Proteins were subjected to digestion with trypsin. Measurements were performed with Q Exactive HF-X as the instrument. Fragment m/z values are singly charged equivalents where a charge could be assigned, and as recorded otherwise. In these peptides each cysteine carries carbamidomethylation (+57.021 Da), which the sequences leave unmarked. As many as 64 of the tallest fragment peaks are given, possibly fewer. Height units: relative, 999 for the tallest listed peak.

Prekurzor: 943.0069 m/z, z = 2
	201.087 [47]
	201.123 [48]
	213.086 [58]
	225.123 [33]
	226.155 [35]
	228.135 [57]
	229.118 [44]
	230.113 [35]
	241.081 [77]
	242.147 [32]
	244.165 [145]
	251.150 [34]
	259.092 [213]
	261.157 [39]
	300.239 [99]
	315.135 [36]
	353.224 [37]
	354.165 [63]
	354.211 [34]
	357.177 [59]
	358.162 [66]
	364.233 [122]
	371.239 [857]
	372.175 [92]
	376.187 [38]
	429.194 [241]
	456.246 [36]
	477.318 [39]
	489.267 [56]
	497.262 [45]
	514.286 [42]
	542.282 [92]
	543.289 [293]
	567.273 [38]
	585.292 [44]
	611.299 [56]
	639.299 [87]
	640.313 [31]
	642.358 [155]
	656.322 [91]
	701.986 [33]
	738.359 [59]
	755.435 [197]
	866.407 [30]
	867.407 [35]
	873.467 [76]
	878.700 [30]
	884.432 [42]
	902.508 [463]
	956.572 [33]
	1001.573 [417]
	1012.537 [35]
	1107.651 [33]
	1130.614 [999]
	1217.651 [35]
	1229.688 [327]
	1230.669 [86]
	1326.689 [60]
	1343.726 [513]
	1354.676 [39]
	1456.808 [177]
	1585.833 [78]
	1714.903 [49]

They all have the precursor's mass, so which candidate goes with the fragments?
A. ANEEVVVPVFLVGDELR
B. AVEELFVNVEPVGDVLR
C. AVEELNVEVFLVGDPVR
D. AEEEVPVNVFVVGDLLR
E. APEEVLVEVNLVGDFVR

Option: C; peptide: AVEELNVEVFLVGDPVR.

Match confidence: 0.99
Assigned peaks: internal-VE-CO = 201.123, internal-DP = 213.086, internal-LN = 228.135, internal-VE = 229.118, internal-EE-H2O = 241.081, internal-EE = 259.092, internal-FL = 261.157, internal-EEL-H2O = 354.165, y3-NH3 = 354.211, internal-ELN = 357.177, internal-VEE = 358.162, y3 = 371.239, internal-EEL = 372.175, internal-EVF = 376.187, b4 = 429.194, internal-ELNV = 456.246, internal-EVFL = 489.267, a5 = 514.286, b5 = 542.282, y5 = 543.289, b6-NH3 = 639.299, y6 = 642.358, b6 = 656.322, b7-NH3 = 738.359, y7 = 755.435, b8-NH3 = 867.407, b8 = 884.432, y8 = 902.508, y9 = 1001.573, y10 = 1130.614, y11 = 1229.688, y12-NH3 = 1326.689, y12 = 1343.726, y13 = 1456.808, y14 = 1585.833, y15 = 1714.903